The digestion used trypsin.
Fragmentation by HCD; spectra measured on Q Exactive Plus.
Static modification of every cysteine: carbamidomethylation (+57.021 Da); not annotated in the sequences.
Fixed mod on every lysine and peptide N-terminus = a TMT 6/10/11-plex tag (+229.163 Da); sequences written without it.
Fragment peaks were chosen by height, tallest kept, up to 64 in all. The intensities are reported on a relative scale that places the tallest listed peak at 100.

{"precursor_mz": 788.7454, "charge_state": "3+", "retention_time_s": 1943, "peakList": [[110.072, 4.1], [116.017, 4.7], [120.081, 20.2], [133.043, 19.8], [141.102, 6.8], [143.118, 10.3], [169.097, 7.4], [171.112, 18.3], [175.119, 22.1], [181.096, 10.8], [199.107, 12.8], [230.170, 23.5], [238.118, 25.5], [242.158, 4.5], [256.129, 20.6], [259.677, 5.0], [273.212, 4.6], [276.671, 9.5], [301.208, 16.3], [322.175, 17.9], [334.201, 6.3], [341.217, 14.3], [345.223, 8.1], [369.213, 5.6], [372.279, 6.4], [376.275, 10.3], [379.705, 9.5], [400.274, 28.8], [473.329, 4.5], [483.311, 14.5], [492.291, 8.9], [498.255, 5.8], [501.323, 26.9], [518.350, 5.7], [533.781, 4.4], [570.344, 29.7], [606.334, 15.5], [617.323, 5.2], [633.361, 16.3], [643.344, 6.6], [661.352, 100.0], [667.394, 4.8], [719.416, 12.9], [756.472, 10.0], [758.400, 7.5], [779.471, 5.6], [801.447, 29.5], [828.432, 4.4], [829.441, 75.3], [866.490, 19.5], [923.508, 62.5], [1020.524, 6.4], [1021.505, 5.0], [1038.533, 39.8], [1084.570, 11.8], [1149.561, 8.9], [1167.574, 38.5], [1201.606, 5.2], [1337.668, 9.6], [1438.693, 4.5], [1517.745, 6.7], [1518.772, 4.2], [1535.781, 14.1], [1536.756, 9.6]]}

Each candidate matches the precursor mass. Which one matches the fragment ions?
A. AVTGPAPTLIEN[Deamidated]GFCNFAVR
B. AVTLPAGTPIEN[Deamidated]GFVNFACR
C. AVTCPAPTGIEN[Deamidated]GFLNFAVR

C fits best. For the b and y ions, the match counts are 7 for A, 4 for B and 18 for C.

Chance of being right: 99%
Explained peaks: 120.081 F immonium | 133.043 C(cam) immonium | 141.102 PA-CO internal | 143.118 GI-CO internal | 169.097 PA internal | 171.112 GI internal | 175.119 y_1 | 181.096 PT-H2O internal | 199.107 PT internal | 230.170 whole tag | 238.118 PTG-H2O internal | 256.129 PTG internal | 273.212 a_1 | 301.208 b_1 | 345.223 y_3 | 369.213 PTGI internal | 372.279 a_2 | 400.274 b_2 | 473.329 a_3 | 483.311 b_3-H2O | 492.291 y_4 | 498.255 PTGIE internal | 501.323 b_3 | 606.334 y_5 | 633.361 a_4 | 643.344 b_4-H2O | 661.352 b_4 | 719.416 y_6 | 758.400 b_5 | 801.447 a_6 | 829.441 b_6 | 866.490 y_7 | 923.508 y_8 | 1021.505 y_9-NH3 | 1038.533 y_9 | 1084.570 b_9 | 1149.561 y_10-H2O | 1167.574 y_10 | 1337.668 y_12 | 1535.781 y_14